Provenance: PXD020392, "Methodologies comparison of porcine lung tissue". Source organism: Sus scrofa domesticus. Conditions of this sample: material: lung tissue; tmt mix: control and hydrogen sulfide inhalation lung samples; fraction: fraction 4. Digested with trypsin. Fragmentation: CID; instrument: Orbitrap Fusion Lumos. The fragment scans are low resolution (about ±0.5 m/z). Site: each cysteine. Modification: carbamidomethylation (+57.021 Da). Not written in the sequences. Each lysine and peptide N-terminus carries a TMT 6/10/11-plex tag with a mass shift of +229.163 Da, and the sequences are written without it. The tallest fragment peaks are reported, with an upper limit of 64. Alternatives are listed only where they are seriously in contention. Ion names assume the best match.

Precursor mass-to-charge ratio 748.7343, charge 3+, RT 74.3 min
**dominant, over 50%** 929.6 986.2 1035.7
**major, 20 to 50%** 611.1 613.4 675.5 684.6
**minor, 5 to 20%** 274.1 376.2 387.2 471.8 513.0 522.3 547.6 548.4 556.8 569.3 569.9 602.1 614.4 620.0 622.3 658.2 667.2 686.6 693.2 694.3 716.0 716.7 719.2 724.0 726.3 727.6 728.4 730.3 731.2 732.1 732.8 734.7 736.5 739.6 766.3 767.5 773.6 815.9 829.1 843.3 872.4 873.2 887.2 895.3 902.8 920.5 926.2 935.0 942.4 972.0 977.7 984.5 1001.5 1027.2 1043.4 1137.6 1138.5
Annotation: b14 2+ at 929.6, b15 2+ at 986.2, b16 2+ at 1035.7, b9-H2O 2+ at 613.4, b6 at 942.4, y7 at 872.4, y2 at 274.1, y8 at 1001.5, b4 at 730.3, b8-H2O 2+ at 556.8, y3 at 387.2, b6 2+ at 471.8, b14-H2O 2+ at 920.5, b7 2+ at 522.3, b7 at 1043.4, y7 isotope at 873.2, b12 2+ at 815.9, b5 at 843.3, b9 2+ at 622.3, b4 isotope at 731.2, y8-NH3 at 984.5
What it could be: {"ENQELVTSLEEENLLVR": "90%"}
Formula: C93[13C]4H163N24[15N]O35 | Calculated monoisotopic mass: 2243.1848 Da | Precursor error: -1.7 ppm | Explained intensity: 54% | Cleavages seen: 10 of 16 | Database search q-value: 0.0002 | Neutral mass: 2243.181 Da